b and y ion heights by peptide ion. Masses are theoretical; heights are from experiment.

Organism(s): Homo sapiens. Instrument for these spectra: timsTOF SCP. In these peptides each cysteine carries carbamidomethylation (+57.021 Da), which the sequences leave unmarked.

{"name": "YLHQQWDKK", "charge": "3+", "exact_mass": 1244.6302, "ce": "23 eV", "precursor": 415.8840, "msms": {"390.235": [718, "y3"], "414.214": [197, "b3"], "485.249": [627, "y7(2+)"], "541.791": [1000, "y8(2+)"], "576.314": [563, "y4"], "670.331": [373, "b5"]}}

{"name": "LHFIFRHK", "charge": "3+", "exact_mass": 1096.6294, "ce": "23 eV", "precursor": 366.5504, "msms": {"251.150": [738, "b2"], "350.716": [562, "y5(2+)"], "398.219": [508, "b3"], "407.740": [969, "b6(2+)"], "424.250": [946, "y6(2+)"], "440.273": [877, "y3"], "492.780": [1000, "y7(2+)"], "587.341": [577, "y4"], "700.425": [615, "y5"], "847.494": [615, "y6"]}}

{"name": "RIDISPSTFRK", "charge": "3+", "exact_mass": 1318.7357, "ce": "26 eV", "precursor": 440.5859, "msms": {"270.192": [485, "b2"], "293.171": [342, "b5(2+)"], "303.214": [317, "y2"], "341.698": [424, "b6(2+)"], "368.211": [473, "y6(2+)"], "385.214": [1000, "b7(2+)"], "385.219": [713, "b3"], "411.727": [308, "y7(2+)"], "450.282": [293, "y3"], "498.303": [848, "b4"], "551.330": [735, "y4"], "585.336": [762, "b5"], "587.322": [323, "b10(2+)"], "638.362": [573, "y5"], "735.415": [649, "y6"], "769.420": [180, "b7"], "822.447": [463, "y7"], "935.531": [82, "y8"]}}

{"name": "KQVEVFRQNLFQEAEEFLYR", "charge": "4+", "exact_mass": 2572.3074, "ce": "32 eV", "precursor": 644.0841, "msms": {"338.182": [467, "y2"], "356.229": [312, "b3"], "451.266": [345, "y3"], "485.272": [224, "b4"], "508.288": [474, "b8(2+)"], "565.309": [280, "b9(2+)"], "584.340": [207, "b5"], "598.335": [1000, "y4"], "621.851": [599, "b10(2+)"], "695.385": [273, "b11(2+)"], "727.377": [276, "y5"], "731.409": [171, "b6"], "759.415": [382, "b12(2+)"], "823.936": [355, "b13(2+)"], "856.420": [214, "y6"], "859.455": [480, "b14(2+)"], "923.976": [349, "b15(2+)"], "927.457": [270, "y7"], "988.497": [280, "b16(2+)"], "1056.500": [132, "y8"]}}

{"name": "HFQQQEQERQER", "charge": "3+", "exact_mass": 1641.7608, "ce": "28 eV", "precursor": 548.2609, "msms": {"285.135": [678, "b2"], "294.664": [424, "y4(2+)"], "399.680": [378, "b6(2+)"], "432.220": [306, "y3"], "541.252": [121, "b4"], "588.321": [146, "y4"], "615.795": [269, "y9(2+)"], "669.310": [285, "b5"], "670.311": [146, "b10(2+)"], "679.824": [607, "y10(2+)"], "717.364": [211, "y5"], "734.832": [297, "b11(2+)"], "753.358": [1000, "y11(2+)"], "798.353": [121, "b6"]}}

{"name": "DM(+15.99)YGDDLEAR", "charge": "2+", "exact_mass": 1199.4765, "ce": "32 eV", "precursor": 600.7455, "msms": {"246.156": [123, "y2"], "263.070": [625, "b2"], "375.199": [417, "y3"], "426.133": [583, "b3"], "483.154": [289, "b4"], "488.283": [610, "y4"], "603.310": [551, "y5"], "713.208": [545, "b6"], "718.337": [481, "y6"], "775.358": [1000, "y7"], "938.421": [989, "y8"]}}

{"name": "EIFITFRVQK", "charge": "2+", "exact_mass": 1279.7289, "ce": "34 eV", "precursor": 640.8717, "msms": {"243.134": [1000, "b2"], "390.202": [557, "b3"], "604.334": [601, "b5"], "778.457": [392, "y6"], "891.541": [386, "y7"], "1038.609": [443, "y8"]}}

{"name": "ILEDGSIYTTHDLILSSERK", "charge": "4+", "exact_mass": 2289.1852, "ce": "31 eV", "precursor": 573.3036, "msms": {"303.214": [541, "y2"], "303.664": [572, "y5(2+)"], "360.206": [410, "y6(2+)"], "416.748": [878, "y7(2+)"], "471.245": [203, "b4"], "519.289": [401, "y4"], "530.803": [613, "y9(2+)"], "599.333": [496, "y10(2+)"], "606.321": [982, "y5"], "615.298": [149, "b6"], "649.857": [604, "y11(2+)"], "673.317": [658, "b12(2+)"], "700.381": [315, "y12(2+)"], "719.405": [1000, "y6"], "781.912": [342, "y13(2+)"], "786.401": [108, "b14(2+)"], "832.489": [428, "y7"], "838.454": [356, "y14(2+)"], "886.459": [455, "b16(2+)"], "910.481": [257, "y16(2+)"], "945.573": [212, "y8"], "967.995": [577, "y17(2+)"], "1197.659": [351, "y10"], "1298.706": [324, "y11"], "1399.754": [297, "y12"]}}

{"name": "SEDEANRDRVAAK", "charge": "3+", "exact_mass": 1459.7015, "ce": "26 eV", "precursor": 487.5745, "msms": {"217.082": [14, "b2"], "332.109": [164, "b3"], "459.183": [221, "b8(2+)"], "500.786": [185, "y9(2+)"], "544.357": [95, "y5"], "565.307": [380, "y10(2+)"], "622.287": [127, "b11(2+)"], "622.821": [1000, "y11(2+)"], "657.805": [157, "b12(2+)"], "659.383": [101, "y6"], "687.342": [265, "y12(2+)"], "802.333": [115, "b7"], "917.360": [113, "b8"]}}

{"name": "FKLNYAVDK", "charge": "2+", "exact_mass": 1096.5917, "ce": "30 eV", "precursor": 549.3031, "msms": {"262.140": [661, "y2"], "276.171": [212, "b2"], "361.208": [864, "y3"], "389.255": [941, "b3"], "432.245": [652, "y4"], "595.309": [585, "y5"], "709.352": [1000, "y6"], "737.398": [644, "b6"], "822.436": [898, "y7"], "950.531": [449, "y8"]}}

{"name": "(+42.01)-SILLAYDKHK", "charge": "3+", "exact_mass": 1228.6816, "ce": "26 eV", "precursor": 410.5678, "msms": {"243.134": [887, "b2"], "356.218": [580, "b3"], "381.201": [720, "y6(2+)"], "437.743": [1000, "y7(2+)"], "473.766": [653, "b8(2+)"], "494.285": [773, "y8(2+)"], "542.295": [580, "b9(2+)"], "761.394": [780, "y6"], "874.478": [427, "y7"]}}

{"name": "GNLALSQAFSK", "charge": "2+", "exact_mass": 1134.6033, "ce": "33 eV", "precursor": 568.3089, "msms": {"381.213": [198, "y3"], "452.250": [255, "y4"], "556.309": [252, "b6"], "667.341": [120, "y6"], "684.367": [1000, "b7"], "989.505": [103, "b10"]}}

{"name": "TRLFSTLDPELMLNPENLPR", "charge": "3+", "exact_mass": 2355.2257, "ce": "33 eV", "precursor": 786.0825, "msms": {"605.341": [1000, "b5"], "628.341": [340, "y5"], "637.343": [64, "b11(2+)"], "702.863": [702, "b12(2+)"], "711.874": [759, "y12(2+)"], "725.394": [454, "y6"], "759.405": [887, "b13(2+)"], "816.427": [738, "b14(2+)"], "839.437": [454, "y7"]}}